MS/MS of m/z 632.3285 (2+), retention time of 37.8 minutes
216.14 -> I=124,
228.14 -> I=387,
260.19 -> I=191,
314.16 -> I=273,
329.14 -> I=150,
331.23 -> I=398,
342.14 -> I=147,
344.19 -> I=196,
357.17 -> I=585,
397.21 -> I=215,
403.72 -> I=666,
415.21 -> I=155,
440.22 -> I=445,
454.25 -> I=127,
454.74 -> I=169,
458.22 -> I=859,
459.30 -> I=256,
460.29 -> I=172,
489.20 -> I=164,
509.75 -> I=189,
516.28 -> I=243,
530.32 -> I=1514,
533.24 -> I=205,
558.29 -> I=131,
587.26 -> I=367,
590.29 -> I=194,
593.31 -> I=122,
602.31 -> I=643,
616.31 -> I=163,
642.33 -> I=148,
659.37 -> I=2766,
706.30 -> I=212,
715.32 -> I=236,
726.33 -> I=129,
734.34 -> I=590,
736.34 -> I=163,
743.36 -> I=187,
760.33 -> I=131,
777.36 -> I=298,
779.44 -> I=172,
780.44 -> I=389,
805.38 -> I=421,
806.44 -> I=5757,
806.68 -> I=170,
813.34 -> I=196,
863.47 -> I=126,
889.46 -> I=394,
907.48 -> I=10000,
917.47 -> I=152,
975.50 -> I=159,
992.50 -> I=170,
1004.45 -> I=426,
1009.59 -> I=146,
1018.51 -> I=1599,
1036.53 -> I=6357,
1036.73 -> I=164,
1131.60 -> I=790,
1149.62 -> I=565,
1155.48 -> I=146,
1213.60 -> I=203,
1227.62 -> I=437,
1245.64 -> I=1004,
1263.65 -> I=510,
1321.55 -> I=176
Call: (+43.01)-AIETFEAQALK
Match probability: 0.85
Chemical formula: C56H90N14O19; Calculated monoisotopic mass: 1262.6507 Da; Precursor mass error: -6.5 ppm; Share of listed intensity explained: 80%; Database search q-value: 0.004; Source protein: ATP synthase subunit d, mitochondrial (PDIGIT_LOCUS1398, A0A9W4XE41); Species: Periconia digitata; Precursor neutral mass: 1262.642 Da; Order not fixed by the main ion series: L10-K11
Fragment assignments:
  260.19 y2 +LK
  331.23 y3 +A
  459.30 y4 +Q
  530.32 y5 +A
  659.37 y6 +E
  806.44 y7 +F
  403.72 y7 2+
  907.48 y8 +T
  454.25 y8 2+
  1036.53 y9 +E
  1149.62 y10 +I
  228.14 b2 +(+43.01)-AI
  357.17 b3 +E
  458.22 b4 +T
  734.34 b6 +FE
  805.38 b7 +A
  1004.45 b9 +QA
  889.46 y8-H2O
  1018.51 y9-H2O
  509.75 y9-H2O 2+
  1131.60 y10-H2O
  440.22 b4-H2O
  1263.65 parent
  329.14 internal EAQ

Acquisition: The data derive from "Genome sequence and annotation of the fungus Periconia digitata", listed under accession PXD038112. Taxon: Periconia digitata. Experimental condition: strain: Y3 (CNCM I-4278); material: mycelium. Digestion of the proteins employed trypsin. The measurements were made on timsTOF Pro.